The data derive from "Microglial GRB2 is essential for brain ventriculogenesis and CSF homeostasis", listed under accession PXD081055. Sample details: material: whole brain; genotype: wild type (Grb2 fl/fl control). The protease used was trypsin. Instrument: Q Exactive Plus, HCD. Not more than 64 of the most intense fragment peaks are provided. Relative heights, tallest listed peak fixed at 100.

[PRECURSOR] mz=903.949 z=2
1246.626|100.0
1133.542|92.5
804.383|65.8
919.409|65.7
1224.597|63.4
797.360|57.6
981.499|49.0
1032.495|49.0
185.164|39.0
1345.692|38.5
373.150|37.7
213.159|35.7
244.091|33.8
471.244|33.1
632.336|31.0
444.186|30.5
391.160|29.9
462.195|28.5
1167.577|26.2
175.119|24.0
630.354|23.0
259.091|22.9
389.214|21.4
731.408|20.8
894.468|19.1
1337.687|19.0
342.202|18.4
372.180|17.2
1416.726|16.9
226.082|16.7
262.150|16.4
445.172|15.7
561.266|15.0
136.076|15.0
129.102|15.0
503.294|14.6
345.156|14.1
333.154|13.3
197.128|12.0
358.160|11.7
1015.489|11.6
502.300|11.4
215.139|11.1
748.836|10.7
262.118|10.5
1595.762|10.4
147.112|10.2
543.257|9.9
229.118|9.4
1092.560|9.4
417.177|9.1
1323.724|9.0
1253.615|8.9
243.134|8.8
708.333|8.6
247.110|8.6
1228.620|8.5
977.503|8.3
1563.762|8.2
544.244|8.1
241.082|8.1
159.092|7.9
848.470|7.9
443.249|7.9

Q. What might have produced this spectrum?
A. ENFAVLTIDGDEASAVR (prob. 99%)

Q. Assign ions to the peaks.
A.
m/z 175.119: y1
m/z 185.164: internal VL-CO
m/z 197.128: internal LT-H2O
m/z 213.159: internal VL
m/z 215.139: internal LT
m/z 226.082: b2-H2O
m/z 229.118: internal ID
m/z 244.091: b2
m/z 262.118: internal NF
m/z 333.154: internal NFA
m/z 373.150: b3-H2O
m/z 391.160: b3
m/z 443.249: internal LTID
m/z 444.186: b4-H2O
m/z 445.172: b4-NH3
m/z 462.195: b4
m/z 503.294: y5
m/z 543.257: b5-H2O
m/z 544.244: b5-NH3
m/z 561.266: b5
m/z 632.336: y6
m/z 804.383: y8
m/z 919.409: y9
m/z 1032.495: y10
m/z 1133.542: y11
m/z 1228.620: y12-H2O
m/z 1246.626: y12
m/z 1345.692: y13
m/z 1416.726: y14